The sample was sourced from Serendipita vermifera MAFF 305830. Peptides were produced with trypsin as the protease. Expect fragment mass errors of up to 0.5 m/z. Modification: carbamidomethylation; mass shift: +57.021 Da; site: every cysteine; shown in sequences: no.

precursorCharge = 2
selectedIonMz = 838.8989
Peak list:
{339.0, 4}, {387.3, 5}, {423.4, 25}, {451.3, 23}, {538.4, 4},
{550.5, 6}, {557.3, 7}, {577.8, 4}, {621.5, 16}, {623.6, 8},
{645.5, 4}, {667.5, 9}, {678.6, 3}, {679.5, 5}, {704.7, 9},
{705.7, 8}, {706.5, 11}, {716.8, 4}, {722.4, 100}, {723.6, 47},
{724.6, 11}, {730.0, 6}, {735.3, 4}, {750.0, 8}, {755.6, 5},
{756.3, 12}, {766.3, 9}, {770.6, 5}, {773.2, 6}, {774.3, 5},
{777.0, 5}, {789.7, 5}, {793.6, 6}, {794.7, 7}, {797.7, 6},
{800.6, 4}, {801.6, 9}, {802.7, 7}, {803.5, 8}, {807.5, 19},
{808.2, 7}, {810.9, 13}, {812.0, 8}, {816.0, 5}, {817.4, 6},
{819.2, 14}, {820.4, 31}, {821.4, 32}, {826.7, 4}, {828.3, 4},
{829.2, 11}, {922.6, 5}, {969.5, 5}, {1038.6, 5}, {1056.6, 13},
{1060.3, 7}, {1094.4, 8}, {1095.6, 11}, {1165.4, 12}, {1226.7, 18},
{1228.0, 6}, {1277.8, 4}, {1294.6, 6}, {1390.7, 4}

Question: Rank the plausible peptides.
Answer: VAVIEAGDDGEAVM(+15.99)ER (99%)

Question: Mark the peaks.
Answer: y3 (451.3) | y7 (807.5) | b13 (1226.7) | y5 (621.5) | b11 (1056.6) | y11 (1165.4) | y13(2+) (704.7) | y10 (1094.4) | y12 (1294.6) | y4 (550.5) | b11-18 (1038.6) | b8 (755.6) | y8 (922.6) | y13-17 (1390.7)